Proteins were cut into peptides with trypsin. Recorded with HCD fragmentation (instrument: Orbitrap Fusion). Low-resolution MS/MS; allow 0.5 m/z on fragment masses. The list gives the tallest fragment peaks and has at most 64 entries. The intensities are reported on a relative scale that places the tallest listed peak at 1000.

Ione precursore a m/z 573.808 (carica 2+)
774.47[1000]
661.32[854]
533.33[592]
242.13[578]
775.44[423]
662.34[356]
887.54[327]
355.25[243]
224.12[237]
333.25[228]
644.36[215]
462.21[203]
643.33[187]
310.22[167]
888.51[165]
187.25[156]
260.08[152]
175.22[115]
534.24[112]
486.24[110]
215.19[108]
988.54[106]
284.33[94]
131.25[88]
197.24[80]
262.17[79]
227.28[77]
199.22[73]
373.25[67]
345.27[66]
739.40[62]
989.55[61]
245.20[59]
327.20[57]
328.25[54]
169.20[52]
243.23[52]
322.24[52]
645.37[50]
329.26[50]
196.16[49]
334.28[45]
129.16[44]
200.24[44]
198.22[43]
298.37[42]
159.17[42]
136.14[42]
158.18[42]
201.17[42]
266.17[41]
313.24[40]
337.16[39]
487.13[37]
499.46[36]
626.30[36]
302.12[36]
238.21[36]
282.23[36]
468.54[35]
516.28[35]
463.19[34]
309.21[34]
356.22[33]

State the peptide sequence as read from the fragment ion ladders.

The precursor appears at m/z 573.808 with charge 2+; its neutral mass is 1145.601 Da.

y series (read from the C-terminus; start 19.018, water plus a proton):
y1 175.22: +156.20 = R
y2 262.17: +86.95 = S
y3 333.25: +71.08 = A
y4 462.21: +128.96 = E
y5 533.33: +71.12 = A
y6 661.32: +127.99 = K/Q
y7 774.47: +113.15 = L/I
y8 887.54: +113.07 = L/I
y9 988.54: +101.00 = T
Step from the last y ion to MH+: 158.07 = possibly A + S, or G + T (order not shown)

b series, reading in from the N-terminus, initial value a proton (1.007):
b2 159.17: +158.16 = possibly A + S, or G + T (order not shown)
b3 260.08: +100.91 = T
b4 373.25: +113.17 = L/I
b5 486.24: +112.99 = L/I

Partial sequence: <158.16>TLL(K/Q)AEASR. Leu and Ile weigh the same, so both are written L.

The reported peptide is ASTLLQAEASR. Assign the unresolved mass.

- AS: calculated 158.069, observed 158.16
Its calculated mass is 1145.604 Da, and the precursor gives 1145.601.

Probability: 99%
Peak labels:
- 131.25: a2
- 158.18: y1-NH3
- 159.17: b2
- 175.22: y1
- 242.13: b3-H2O
- 245.20: y2-NH3
- 260.08: b3
- 262.17: y2
- 333.25: y3
- 345.27: a4
- 355.25: b4-H2O
- 373.25: b4
- 462.21: y4
- 463.19: y4 isotope
- 486.24: b5
- 487.13: b5 isotope
- 516.28: y5-NH3
- 533.33: y5
- 534.24: y5 isotope
- 643.33: y6-H2O
- 644.36: y6-NH3
- 645.37: y6-NH3 isotope
- 661.32: y6
- 662.34: y6 isotope
- 774.47: y7
- 775.44: y7 isotope
- 887.54: y8
- 888.51: y8 isotope
- 988.54: y9
- 989.55: y9 isotope